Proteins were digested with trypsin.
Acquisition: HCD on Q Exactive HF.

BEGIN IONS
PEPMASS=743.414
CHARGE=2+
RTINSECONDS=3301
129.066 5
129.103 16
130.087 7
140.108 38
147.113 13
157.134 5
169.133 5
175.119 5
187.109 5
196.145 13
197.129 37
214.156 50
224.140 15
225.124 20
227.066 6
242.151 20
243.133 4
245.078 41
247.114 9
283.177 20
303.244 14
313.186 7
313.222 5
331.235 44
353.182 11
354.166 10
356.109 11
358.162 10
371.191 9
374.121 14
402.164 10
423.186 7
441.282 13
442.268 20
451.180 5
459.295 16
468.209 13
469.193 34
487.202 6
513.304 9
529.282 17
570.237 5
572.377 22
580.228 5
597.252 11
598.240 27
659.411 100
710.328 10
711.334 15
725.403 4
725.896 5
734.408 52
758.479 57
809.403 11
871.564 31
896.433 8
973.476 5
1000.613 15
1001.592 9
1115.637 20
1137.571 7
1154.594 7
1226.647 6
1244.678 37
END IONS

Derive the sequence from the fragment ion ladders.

The precursor at m/z 743.414 with charge 2+ has a neutral mass of 1484.813 Da.

In the y series, reading runs from the C-terminus and begins at water plus a proton (19.018):
y1 147.113: +128.095 = K
y ion 331.235: +184.122 = possibly A + L/I
y ion 459.295: +128.060 = Q
y ion 572.377: +113.082 = L/I
y ion 659.411: +87.034 = S
y ion 758.479: +99.068 = V
y ion 871.564: +113.085 = L/I
y ion 1000.613: +129.049 = E
y ion 1115.637: +115.024 = D
y ion 1244.678: +129.041 = E
Final y -> MH+: 241.14 = possibly L/I + Q

The b ions, taken from the N-terminus, build up from a proton (1.007):
b2 242.151: +241.144 = possibly L/I + Q
b3 371.191: +129.040 = E

Together the steps give <gap 241.144>EDELVSLQ<gap 184.122>K, with each open stretch written as its mass. Mass does not tell L from I, so L stands for either.

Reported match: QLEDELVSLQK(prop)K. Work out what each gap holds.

Gap 241.144 -> QL (241.143)
Gap 184.122 -> K(prop) (184.121)
Its calculated mass is 1484.809 Da, and the precursor gives 1484.813.

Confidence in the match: high
What each peak is: 147.113 is y1 +K | 331.235 is y2 +K(prop) | 459.295 is y3 +Q | 572.377 is y4 +L | 659.411 is y5 +S | 758.479 is y6 +V | 871.564 is y7 +L | 1000.613 is y8 +E | 1115.637 is y9 +D | 1244.678 is y10 +E | 242.151 is b2 +QL | 371.191 is b3 +E | 129.103 is y1-H2O | 130.087 is y1-NH3 | 313.222 is y2-H2O | 441.282 is y3-H2O | 442.268 is y3-NH3 | 224.140 is b2-H2O | 225.124 is b2-NH3 | 353.182 is b3-H2O | 354.166 is b3-NH3 | 468.209 is b4-H2O | 469.193 is b4-NH3 | 597.252 is b5-H2O | 598.240 is b5-NH3 | 809.403 is b7-H2O | 896.433 is b8-H2O | 214.156 is a2 | 734.408 is prec-H2O^2 | 187.109 is int. VS | 227.066 is int. ED-H2O | 243.133 is int. LE | 245.078 is int. ED | 313.186 is int. QK(prop) | 356.109 is int. EDE-H2O | 358.162 is int. LED | 374.121 is int. EDE | 487.202 is int. LEDE | 513.304 is int. SLQK(prop)